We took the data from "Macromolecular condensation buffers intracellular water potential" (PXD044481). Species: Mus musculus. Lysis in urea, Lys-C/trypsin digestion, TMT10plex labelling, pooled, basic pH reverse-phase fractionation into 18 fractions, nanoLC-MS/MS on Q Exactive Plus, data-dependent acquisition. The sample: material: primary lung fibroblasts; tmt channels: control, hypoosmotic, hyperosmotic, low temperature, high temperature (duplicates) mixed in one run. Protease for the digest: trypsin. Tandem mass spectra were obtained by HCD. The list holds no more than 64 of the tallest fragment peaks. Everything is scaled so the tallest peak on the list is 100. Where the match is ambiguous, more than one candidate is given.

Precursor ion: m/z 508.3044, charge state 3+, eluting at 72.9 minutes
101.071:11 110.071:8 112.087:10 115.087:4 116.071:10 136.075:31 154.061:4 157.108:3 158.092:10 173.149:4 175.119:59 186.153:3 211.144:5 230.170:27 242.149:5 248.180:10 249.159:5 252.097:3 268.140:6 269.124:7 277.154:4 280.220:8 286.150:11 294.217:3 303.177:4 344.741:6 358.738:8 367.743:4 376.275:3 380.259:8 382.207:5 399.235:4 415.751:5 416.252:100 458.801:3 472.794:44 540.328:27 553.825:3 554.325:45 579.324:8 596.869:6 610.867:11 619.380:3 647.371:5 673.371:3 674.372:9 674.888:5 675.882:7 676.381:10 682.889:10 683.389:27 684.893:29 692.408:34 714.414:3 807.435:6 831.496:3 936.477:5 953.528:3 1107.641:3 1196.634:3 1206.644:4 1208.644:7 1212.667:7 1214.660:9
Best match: [+229.1629]-K[+229.1629]EDLYLQR - 0.99
Modified residues: a TMT 6/10/11-plex tag on the N-terminus and a TMT 6/10/11-plex tag on K1; Molecular formula: C63[13C]8H117N15[15N]2O19; Theoretical neutral mass: 1521.8921 Da; Share of listed intensity explained: 62%; Cleavages seen: 7 of 7; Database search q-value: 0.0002; From protein: Structural maintenance of chromosomes protein 4 (Smc4, Q8CG47); Organism: Mus musculus; Observed mass: 1521.891 Da; Order not fixed by the main ion series: none
Fragment assignments:
| m/z | ion |
|---|---|
| 175.119 | y1 +R |
| 303.177 | y2 +Q |
| 579.324 | y4 +YL |
| 692.408 | y5 +L |
| 807.435 | y6 +D |
| 936.477 | y7 +E |
| 294.217 | b1^2 +[+229.1629]-K[+229.1629] |
| 358.738 | b2^2 +E |
| 831.496 | b3 +D |
| 416.252 | b3^2 |
| 472.794 | b4^2 +L |
| 1107.641 | b5 +Y |
| 554.325 | b5^2 |
| 610.867 | b6^2 +L |
| 157.108 | y1-H2O |
| 158.092 | y1-NH3 |
| 286.150 | y2-NH3 |
| 399.235 | y3-NH3 |
| 242.149 | internal LQ |
| 249.159 | internal LY-CO |
| 277.154 | internal LY |
| 101.071 | immonium Q |
| 112.087 | immonium R-NH3 |
| 136.075 | immonium Y |
| 230.170 | tag ion |